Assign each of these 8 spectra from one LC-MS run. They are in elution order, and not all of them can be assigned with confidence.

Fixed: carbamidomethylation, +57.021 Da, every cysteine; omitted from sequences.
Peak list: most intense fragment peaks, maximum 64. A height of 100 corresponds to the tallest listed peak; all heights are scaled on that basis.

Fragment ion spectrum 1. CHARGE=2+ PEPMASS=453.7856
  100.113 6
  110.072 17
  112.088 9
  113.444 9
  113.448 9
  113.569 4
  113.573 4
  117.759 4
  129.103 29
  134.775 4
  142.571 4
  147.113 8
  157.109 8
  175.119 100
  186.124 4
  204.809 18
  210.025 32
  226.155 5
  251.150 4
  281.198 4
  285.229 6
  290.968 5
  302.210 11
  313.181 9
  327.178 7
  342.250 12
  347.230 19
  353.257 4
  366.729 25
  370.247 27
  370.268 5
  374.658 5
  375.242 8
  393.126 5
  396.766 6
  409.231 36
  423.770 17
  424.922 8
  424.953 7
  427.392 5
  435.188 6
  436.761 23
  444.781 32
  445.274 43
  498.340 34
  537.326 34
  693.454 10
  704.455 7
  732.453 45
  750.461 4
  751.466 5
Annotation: no ion series assigned
Candidate: no peptide assigned

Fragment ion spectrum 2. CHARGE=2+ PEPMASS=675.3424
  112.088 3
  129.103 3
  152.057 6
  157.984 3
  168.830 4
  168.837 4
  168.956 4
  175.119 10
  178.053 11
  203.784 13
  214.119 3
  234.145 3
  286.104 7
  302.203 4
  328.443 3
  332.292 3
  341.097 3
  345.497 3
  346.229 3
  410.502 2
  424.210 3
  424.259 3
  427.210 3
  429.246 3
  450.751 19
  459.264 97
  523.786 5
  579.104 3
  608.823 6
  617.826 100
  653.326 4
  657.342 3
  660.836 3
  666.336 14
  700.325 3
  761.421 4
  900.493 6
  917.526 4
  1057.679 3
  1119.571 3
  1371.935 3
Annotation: no ion series assigned
Candidate: unassigned

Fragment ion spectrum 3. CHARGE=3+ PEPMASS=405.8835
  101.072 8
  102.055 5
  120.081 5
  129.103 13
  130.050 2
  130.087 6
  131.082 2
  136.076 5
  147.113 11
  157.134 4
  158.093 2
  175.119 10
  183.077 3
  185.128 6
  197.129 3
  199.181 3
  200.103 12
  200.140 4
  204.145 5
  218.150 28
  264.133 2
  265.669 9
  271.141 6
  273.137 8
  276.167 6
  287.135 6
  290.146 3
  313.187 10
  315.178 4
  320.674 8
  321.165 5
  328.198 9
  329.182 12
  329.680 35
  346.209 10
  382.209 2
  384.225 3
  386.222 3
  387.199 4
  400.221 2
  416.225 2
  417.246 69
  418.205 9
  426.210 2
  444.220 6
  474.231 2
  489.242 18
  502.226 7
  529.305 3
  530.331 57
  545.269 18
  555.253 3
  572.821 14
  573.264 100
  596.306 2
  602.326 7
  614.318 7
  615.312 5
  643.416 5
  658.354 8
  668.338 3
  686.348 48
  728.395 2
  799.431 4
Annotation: y4+ at 489.242 | y1+ at 175.119 | y3+ at 418.205 | Imm-Q at 101.072 | y5+ at 602.326 | b5+ at 614.318 | Imm-E at 102.055 | y2+ at 290.146 | y1-NH3+ at 158.093 | b5-H2O+ at 596.306
Candidate: NKELEIAQDR
Probability correct: 75%
Another precursor seems to contribute: ASREEILAQAK (3+, m/z 405.89): y1+ at 147.113 | y2+ at 218.150 | b3+ at 315.178 | y3+ at 346.209 | y4+ at 417.246 | b4+ at 444.220 | y5+ at 530.331 | b5+ at 573.264 | y6+ at 643.416 | b6+ at 686.348 | b7+ at 799.431

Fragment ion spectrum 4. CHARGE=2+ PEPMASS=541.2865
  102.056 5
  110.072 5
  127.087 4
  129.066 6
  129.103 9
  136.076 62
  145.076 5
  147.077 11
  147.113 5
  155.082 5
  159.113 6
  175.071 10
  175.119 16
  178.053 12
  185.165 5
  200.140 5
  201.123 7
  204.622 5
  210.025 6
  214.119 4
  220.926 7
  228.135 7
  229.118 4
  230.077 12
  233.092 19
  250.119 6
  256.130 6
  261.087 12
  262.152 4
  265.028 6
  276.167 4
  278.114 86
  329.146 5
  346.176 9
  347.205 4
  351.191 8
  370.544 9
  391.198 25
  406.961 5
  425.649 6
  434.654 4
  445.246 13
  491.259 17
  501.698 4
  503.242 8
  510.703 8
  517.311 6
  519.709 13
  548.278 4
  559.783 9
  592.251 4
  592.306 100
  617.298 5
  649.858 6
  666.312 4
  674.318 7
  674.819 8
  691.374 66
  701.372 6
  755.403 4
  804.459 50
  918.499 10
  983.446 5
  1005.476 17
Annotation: no ion series assigned
Candidate: no reliable match

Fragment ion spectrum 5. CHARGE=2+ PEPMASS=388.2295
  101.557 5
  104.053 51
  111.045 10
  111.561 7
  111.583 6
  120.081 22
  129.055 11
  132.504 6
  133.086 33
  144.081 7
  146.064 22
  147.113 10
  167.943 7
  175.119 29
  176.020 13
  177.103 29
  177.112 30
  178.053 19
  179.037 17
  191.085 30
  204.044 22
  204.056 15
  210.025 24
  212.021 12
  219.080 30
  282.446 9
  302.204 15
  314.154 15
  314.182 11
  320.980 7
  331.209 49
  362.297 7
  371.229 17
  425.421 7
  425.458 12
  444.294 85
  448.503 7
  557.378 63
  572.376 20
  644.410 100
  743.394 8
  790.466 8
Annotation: y6+ at 644.410 | y4+ at 444.294 | y5+ at 557.378 | Imm-M at 104.053 | y3+ at 331.209 | b2+ at 219.080 | a2+ at 191.085 | y1+ at 175.119 | int(SILG) at 371.229 | b3-H2O+ at 314.154 | y3-NH3+ at 314.182
Candidate: MSILGVR
Probability correct: 90%

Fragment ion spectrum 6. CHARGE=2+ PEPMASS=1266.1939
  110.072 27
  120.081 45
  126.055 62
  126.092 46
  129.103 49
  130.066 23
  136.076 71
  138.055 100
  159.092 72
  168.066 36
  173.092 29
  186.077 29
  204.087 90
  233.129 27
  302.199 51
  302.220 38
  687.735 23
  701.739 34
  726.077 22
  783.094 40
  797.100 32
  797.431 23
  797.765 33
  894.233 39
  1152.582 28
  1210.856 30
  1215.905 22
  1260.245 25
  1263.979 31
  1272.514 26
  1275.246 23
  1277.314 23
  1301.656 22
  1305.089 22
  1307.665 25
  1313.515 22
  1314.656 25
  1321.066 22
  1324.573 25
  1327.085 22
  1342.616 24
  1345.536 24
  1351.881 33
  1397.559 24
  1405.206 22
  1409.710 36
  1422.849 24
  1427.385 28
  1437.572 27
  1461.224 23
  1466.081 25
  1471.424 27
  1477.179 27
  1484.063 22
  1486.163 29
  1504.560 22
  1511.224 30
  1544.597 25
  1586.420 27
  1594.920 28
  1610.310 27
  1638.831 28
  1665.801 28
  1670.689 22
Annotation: no ion series assigned
Candidate: no confident match

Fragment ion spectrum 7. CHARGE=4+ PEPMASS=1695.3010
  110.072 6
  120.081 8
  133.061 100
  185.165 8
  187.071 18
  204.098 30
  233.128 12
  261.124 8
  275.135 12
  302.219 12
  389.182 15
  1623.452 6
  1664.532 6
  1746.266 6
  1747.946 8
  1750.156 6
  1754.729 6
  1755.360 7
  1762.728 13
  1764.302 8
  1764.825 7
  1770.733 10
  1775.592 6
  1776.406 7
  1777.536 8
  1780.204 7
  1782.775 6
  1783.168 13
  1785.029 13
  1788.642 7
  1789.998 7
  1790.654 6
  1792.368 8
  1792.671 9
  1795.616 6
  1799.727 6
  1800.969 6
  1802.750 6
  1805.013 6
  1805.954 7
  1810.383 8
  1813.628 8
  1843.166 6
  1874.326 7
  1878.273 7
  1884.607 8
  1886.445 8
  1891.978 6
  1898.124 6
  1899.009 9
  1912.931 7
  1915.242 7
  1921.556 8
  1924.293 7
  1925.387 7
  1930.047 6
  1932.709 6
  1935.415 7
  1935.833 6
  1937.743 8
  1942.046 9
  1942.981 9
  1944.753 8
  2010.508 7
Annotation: no ion series assigned
Candidate: unknown

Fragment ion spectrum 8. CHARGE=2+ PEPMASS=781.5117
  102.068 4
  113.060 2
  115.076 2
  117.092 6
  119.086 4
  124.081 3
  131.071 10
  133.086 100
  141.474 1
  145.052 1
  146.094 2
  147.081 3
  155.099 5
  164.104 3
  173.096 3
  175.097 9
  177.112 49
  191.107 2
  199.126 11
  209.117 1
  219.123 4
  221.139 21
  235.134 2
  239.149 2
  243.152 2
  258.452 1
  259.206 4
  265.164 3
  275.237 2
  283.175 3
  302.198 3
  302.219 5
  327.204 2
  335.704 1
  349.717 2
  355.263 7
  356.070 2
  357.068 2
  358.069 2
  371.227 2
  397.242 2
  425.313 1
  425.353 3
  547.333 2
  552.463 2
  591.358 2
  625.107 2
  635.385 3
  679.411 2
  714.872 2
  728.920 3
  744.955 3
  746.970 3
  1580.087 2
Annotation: no ion series assigned
Candidate: none found

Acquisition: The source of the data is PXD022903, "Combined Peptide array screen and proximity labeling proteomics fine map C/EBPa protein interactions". The origin of the sample is Homo sapiens. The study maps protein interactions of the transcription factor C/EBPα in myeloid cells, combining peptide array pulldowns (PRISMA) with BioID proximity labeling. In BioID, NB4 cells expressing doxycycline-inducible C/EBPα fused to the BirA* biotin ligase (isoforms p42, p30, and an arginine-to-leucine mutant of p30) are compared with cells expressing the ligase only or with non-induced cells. Sample details: strain: NB4; material: cells; genotype: BirA* ligase only (control); extract: neutravidin pulldown of biotinylated proteins; method: BioID, label-free DDA, Q Exactive HF-X. The protease here was trypsin. Spectra were acquired by HCD fragmentation.